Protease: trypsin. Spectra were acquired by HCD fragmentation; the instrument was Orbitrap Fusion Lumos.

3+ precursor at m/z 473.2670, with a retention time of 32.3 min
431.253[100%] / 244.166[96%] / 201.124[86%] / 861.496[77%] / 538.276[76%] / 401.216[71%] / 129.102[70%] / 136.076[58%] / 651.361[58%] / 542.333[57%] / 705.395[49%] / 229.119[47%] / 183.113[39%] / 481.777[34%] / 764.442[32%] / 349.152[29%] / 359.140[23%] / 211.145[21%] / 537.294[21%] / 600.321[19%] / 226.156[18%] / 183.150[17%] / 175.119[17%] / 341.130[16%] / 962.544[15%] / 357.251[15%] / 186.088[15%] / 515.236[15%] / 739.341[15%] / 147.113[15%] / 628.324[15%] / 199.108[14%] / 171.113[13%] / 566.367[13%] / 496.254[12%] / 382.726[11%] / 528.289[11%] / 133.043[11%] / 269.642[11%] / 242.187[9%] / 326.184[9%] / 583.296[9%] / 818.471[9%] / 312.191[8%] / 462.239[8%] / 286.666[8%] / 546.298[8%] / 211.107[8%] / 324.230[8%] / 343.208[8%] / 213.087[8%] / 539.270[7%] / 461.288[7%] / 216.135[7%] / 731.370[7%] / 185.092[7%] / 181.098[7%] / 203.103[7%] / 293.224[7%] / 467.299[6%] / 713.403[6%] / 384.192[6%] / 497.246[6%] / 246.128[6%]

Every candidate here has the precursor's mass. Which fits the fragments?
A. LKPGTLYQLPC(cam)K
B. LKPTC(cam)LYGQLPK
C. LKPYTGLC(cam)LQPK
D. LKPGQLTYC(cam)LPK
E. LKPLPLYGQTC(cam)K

Answer: B (LKPTC(cam)LYGQLPK). Matching the b and y ions to the spectrum gives 2 for A, 9 for B, 3 for C, 4 for D and 2 for E.

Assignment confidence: 99%
Matched peaks:
244.17 → y(2)+
129.10 → y(1)-H2O+
136.08 → imm. Y
542.33 → y(5)+
705.40 → y(6)+
349.15 → YGQ internal
359.14 → PTC(cam) internal
600.32 → b(5)+
226.16 → y(2)-H2O+
341.13 → PTC(cam)-H2O internal
357.25 → y(3)+
147.11 → y(1)+
133.04 → imm. C(cam)
242.19 → b(2)+
583.30 → b(5)-NH3+
818.47 → y(7)+
462.24 → LYGQ internal
467.30 → y(4)-H2O+
713.40 → b(6)+